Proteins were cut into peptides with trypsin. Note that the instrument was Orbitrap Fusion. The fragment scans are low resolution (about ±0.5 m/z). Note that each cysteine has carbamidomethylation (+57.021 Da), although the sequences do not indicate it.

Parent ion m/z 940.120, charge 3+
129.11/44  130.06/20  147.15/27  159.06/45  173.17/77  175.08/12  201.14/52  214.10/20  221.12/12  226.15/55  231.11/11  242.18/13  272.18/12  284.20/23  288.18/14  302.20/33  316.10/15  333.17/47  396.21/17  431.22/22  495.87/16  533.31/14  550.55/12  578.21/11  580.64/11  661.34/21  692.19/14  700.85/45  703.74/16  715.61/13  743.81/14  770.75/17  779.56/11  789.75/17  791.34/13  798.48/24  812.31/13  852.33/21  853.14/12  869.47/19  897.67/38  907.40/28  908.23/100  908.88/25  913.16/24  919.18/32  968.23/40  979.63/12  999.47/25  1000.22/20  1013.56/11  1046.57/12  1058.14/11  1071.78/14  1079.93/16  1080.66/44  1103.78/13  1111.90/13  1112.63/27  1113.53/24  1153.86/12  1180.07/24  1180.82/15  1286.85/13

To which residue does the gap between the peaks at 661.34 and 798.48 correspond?
Measured gap 137.14 versus residue mass 137.06: a match to histidine (H).

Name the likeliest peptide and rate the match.
TVTFM[+15.9949]PKPLFGDNGSGM[+15.9949]HAHQSLWK (confidence 99%)

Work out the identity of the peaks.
{"y1-H2O": 129.11, "y1": 147.15, "W immonium": 159.06, "a2": 173.17, "b2": 201.14, "b3-H2O": 284.20, "b3": 302.20, "y2": 333.17, "b4-H2O": 431.22, "y4": 533.31, "b5-H2O": 578.21, "y5": 661.34, "y6": 798.48, "y7": 869.47, "b17++": 907.40, "y18++": 999.47, "b9-H2O": 1013.56}

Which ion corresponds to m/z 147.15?
m/z 147.15 is due to y1, that is, the last residue (K), charge 1+.

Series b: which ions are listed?
b2, b3 and b17.

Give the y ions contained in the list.
y1, y2, y4, y5, y6, y7 and y18.

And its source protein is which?
Glutamine synthetase (glnA, A0R079), residues 259 to 283.